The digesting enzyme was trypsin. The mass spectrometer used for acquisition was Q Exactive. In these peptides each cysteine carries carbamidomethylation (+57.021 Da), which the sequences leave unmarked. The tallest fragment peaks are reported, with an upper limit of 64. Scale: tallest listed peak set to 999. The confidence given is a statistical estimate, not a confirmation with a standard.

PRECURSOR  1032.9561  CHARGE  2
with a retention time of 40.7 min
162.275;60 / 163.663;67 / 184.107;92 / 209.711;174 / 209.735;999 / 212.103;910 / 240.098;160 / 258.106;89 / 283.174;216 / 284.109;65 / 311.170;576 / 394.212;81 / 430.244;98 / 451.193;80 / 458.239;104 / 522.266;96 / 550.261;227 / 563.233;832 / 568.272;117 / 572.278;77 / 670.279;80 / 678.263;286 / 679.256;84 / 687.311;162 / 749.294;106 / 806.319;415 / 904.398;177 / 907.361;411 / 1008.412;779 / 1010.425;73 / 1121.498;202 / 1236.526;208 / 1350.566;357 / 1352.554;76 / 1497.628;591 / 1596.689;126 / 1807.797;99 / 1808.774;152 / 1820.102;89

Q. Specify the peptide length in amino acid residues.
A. The peptide has 18 residues.

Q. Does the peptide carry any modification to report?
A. Yes. Modification entry: deamidation on N14.

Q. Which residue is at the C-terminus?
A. Arginine (R)

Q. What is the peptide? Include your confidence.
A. EQPNVFNDITTGAN[+0.9840]NCNR, 95%

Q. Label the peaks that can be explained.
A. internal-PN (212.10), y4 (563.23), y9 (1008.41), y13 (1497.63), internal-PNV (311.17), y7 (806.32), y8 (907.36), y12 (1350.57), y5 (678.26), b5-H2O (550.26), y11 (1236.53), y10 (1121.50), y16²⁺ (904.40), internal-PNVFND (687.31), b2-H2O (240.10), y14 (1596.69), b5 (568.27), y6 (749.29), internal-PNVF (458.24), y16 (1807.80), internal-PN-CO (184.11), b2 (258.11), b4-H2O (451.19), internal-PNVFN (572.28)

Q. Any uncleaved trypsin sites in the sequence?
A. No.

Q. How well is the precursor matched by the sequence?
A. Computed m/z 1032.9556, giving +0.5 ppm error.

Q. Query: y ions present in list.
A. y4, y5, y6, y7, y8, y9, y10, y11, y12, y13, y14 and y16.